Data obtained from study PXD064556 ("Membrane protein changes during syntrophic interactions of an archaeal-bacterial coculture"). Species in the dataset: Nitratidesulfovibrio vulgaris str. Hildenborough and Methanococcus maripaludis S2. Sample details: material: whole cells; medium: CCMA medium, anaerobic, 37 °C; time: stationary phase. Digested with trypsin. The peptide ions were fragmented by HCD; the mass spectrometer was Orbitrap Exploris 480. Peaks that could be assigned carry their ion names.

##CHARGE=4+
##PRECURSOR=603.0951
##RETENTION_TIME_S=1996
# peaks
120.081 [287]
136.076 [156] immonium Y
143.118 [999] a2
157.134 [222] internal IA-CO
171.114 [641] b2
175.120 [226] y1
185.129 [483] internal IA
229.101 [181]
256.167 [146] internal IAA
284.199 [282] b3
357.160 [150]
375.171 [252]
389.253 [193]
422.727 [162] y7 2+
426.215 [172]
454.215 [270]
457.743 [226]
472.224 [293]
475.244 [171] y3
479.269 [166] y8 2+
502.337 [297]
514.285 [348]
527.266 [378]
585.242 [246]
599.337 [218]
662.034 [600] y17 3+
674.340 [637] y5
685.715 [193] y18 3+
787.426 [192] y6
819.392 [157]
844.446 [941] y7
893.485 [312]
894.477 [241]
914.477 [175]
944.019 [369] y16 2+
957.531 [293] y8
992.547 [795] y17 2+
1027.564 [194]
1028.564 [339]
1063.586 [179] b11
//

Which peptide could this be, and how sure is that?
AVIAAPTEGRPLYLLGIAQYHR, confident